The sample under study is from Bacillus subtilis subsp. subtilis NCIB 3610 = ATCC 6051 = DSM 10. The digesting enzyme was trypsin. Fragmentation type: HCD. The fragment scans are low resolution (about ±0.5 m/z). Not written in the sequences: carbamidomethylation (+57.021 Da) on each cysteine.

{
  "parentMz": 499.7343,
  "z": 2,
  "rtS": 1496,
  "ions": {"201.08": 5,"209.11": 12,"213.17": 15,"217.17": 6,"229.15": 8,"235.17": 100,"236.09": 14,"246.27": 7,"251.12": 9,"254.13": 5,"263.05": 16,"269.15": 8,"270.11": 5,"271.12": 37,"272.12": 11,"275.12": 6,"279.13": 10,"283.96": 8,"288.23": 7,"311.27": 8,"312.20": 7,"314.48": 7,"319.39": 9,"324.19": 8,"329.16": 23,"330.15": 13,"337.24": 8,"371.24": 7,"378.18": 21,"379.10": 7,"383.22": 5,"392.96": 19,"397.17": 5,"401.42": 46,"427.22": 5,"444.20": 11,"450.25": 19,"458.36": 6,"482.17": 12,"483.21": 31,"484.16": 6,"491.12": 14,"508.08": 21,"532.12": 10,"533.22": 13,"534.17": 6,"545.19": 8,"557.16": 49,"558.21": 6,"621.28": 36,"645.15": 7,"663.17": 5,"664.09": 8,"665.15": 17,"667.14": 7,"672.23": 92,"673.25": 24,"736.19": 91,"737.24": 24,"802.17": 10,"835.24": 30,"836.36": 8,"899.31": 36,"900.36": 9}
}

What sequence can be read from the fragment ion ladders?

The neutral mass calculated from the precursor m/z 499.7343 and charge 2+ is 997.454 Da.

y series, C-terminal end first, starting from the mass of water plus a proton (19.018):
y 392.96: +373.94 = an unresolved gap
y 508.08: +115.12 = D
y 621.28: +113.20 = L/I
y 736.19: +114.91 = D
y 899.31: +163.12 = Y
Subtracting the last y ion from MH+: 99.15 = V

Start at 1.007 (a proton) and follow the b series from the N-terminus:
b2 263.05: +262.04 = a gap that may be D + F, or D + M(+15.99), or M + M, or V + Y (this step gives no order)
b3 378.18: +115.13 = D

Result: VYDLD<373.94>, incomplete where a mass is shown. L is written for L/I.

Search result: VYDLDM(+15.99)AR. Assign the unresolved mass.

373.94: M(+15.99)AR, 374.174 by calculation
Calculated mass 997.454 Da; observed 997.454 Da.

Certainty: 99%
Ions assigned:
a2: 235.17
b2: 263.05
b3: 378.18
b3 isotope: 379.10
y3: 392.96
y7^2: 450.25
y4: 508.08
y5: 621.28
y6: 736.19
y6 isotope: 737.24
y7: 899.31
y7 isotope: 900.36